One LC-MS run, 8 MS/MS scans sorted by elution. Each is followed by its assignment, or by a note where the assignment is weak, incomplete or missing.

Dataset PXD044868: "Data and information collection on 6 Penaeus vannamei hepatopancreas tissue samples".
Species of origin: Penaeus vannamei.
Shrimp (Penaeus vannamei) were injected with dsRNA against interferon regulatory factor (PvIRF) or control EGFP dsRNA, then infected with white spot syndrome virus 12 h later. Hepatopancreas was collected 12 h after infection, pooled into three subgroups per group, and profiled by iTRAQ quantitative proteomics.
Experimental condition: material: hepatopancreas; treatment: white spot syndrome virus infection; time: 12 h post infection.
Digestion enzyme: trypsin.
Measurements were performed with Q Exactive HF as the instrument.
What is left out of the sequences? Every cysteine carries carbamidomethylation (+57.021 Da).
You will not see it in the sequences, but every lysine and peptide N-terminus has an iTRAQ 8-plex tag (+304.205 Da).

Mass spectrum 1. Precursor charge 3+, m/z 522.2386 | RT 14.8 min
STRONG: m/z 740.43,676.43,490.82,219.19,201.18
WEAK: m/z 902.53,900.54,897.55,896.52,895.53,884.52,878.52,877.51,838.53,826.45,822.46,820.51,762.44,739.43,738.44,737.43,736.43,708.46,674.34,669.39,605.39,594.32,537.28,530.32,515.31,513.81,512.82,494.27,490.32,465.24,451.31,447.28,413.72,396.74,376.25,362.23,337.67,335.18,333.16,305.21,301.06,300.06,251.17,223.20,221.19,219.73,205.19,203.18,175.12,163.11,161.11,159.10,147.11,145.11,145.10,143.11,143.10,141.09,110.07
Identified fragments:
y1 175.12
y5 537.28
y6 674.34
y6^2+ 337.67
b1 465.24
imm. H 110.07
Best match: CHCEHGFTGR
Certainty: 0.90
Alternatives: none close
Modifications: only the fixed ones; Precursor error: -2.4 ppm; Matched intensity: 5%; Order not fixed by the main ion series: H2-E4, G6-G9

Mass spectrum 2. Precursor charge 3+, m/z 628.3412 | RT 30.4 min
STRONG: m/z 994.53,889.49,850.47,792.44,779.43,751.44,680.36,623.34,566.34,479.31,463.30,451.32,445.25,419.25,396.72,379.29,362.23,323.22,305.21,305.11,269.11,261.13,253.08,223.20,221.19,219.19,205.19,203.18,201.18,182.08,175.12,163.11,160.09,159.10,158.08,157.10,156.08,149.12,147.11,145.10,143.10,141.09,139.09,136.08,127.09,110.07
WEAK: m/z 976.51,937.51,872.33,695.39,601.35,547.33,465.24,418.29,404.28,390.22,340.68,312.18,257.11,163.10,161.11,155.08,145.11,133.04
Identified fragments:
y1 451.32
y2 566.34
y3 695.39
y4 792.44
y4^2+ 396.72
y5 889.49
y5^2+ 445.25
b1 419.25
b3 623.34
b4 680.36
b5 779.43
b6 850.47
b7 937.51
b8 994.53
y6-17^2+ 465.24
b8-18 976.51
a5 751.44
Best match: NFGGVASGPPEDK
Certainty: 0.99
Alternatives: none close
Modifications: only the fixed ones; Precursor error: -1.5 ppm; Matched intensity: 32%; Order not fixed by the main ion series: F2-G3

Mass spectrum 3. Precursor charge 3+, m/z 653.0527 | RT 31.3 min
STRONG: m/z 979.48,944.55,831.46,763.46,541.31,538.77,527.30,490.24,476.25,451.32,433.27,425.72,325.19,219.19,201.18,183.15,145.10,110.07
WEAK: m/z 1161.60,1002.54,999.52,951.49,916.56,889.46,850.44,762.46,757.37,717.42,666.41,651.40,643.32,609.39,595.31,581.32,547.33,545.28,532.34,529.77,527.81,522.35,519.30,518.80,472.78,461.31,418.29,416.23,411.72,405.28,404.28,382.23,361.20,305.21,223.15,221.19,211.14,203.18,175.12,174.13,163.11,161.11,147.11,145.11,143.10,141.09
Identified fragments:
y1 451.32
y3 609.39
y4 666.41
y5 763.46
y5^2+ 382.23
b1 433.27
b2 532.34
b4 717.42
b5 831.46
b6 944.55
b7^2+ 541.31
a1 405.28
int IPGG 325.19
imm. H 110.07
intact tag 305.21
Best match: QVGQNLHIPGGTK
Certainty: 0.99
Alternatives: none close
Modifications: only the fixed ones; Precursor error: -0.2 ppm; Matched intensity: 37%; Order not fixed by the main ion series: G3-Q4, G11-T12

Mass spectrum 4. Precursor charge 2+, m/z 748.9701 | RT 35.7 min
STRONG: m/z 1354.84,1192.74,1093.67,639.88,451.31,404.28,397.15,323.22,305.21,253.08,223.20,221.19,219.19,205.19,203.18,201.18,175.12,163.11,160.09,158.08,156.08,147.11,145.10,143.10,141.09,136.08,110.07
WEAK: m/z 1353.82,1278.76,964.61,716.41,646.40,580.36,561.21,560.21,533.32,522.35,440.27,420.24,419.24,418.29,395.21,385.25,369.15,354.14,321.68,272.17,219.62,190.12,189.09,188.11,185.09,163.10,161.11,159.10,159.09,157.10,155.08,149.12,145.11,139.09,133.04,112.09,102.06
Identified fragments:
y1 175.12
y2 272.17
y3 419.24
y5 964.61
y6 1093.67
b1 404.28
b2 533.32
b3 646.40
imm. E 102.06
imm. R-17 112.09
Best match: VEIKFPR
Certainty: 0.90
Alternatives: none close
Modifications: only the fixed ones; Precursor error: -5.3 ppm; Matched intensity: 12%; Order not fixed by the main ion series: none

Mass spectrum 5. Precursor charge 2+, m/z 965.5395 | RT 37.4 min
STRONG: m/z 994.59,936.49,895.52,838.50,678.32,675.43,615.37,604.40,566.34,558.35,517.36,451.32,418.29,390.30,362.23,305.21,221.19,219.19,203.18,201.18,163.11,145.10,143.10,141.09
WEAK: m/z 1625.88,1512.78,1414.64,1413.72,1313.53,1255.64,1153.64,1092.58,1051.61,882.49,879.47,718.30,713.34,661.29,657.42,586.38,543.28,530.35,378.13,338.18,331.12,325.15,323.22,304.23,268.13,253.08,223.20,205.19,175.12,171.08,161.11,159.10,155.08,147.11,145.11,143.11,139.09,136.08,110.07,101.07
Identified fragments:
y1 451.32
y2 566.34
y5 879.47
y6 936.49
y8 1092.58
y9 1255.64
y11 1413.72
y12 1512.78
b1 418.29
b2 517.36
b3 604.40
b4 675.43
b5 838.50
b6 895.52
b7 994.59
b8 1051.61
b3-18 586.38
b4-18 657.42
a1 390.30
int GP 155.08
imm. Y 136.08
Best match: IVSAYGVGPTDDK
Certainty: 0.99
Alternatives: none close
Modifications: only the fixed ones; Precursor error: -1.3 ppm; Matched intensity: 41%; Order not fixed by the main ion series: P9-D11

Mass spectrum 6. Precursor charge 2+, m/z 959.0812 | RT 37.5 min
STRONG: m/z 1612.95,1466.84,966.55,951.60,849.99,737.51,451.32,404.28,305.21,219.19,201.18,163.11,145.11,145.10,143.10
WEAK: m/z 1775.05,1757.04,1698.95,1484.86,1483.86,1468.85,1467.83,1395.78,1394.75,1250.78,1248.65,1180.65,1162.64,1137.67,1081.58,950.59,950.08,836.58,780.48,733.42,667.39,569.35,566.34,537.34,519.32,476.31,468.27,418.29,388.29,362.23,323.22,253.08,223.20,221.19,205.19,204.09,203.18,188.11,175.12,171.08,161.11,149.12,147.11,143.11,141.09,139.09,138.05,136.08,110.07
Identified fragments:
y1 451.32
y2 566.34
y3 667.39
y4 780.48
y5 966.55
y6 1081.58
y7 1180.65
b1 737.51
b2 836.58
b3 951.60
b4 1137.67
b4^2+ 569.35
b5 1250.78
b7 1466.84
y7-18 1162.64
prec-18^2+ 950.08
intact tag 305.21
Best match: KVDWLTDK
Certainty: 0.99
Alternatives: none close
Modifications: only the fixed ones; Precursor error: -1.1 ppm; Matched intensity: 30%; Order not fixed by the main ion series: none

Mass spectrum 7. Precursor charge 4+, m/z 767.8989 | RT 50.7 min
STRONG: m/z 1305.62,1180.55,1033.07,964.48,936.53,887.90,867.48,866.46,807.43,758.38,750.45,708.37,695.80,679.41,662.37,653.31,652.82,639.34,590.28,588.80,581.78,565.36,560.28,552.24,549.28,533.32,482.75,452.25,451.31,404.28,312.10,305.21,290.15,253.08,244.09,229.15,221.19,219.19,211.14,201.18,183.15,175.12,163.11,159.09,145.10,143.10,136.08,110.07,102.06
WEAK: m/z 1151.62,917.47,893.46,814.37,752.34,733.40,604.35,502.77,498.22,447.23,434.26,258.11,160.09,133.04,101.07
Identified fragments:
y1 451.31
y2 565.36
y3 679.41
y4 750.45
y6 936.53
b1 452.25
b3 708.37
b4 807.43
y3-17 662.37
y4-17 733.40
imm. Q 101.07
imm. E 102.06
Best match: M(+15.99)QQVENELDQVQEQLSVANNK
Certainty: 0.90
Alternatives: none close
Modifications: oxidation on M1; Precursor error: -1.3 ppm; Matched intensity: 18%; Order not fixed by the main ion series: E5-L15, S16-V17

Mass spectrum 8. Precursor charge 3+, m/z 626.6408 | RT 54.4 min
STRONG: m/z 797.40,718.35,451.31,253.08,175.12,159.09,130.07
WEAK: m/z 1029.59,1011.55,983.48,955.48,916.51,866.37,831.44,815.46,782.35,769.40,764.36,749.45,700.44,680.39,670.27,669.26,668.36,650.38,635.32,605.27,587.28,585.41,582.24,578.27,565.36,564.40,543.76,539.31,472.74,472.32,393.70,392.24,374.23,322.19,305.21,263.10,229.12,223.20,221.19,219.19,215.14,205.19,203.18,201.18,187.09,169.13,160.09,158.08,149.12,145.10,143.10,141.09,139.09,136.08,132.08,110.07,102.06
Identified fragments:
y1 175.12
y4 582.24
y5 669.26
y6 782.35
b1 392.24
b2 539.31
b3 668.36
b4 797.40
b5 983.48
y5-64 605.27
y6-64 718.35
y7-64 831.44
a4 769.40
a5 955.48
imm. E 102.06
imm. W 159.09
Best match: SFEEWLLSEMM(+15.99)R
Certainty: 0.50
Alternatives: SFEEWLLSEM(+15.99)MR 0.50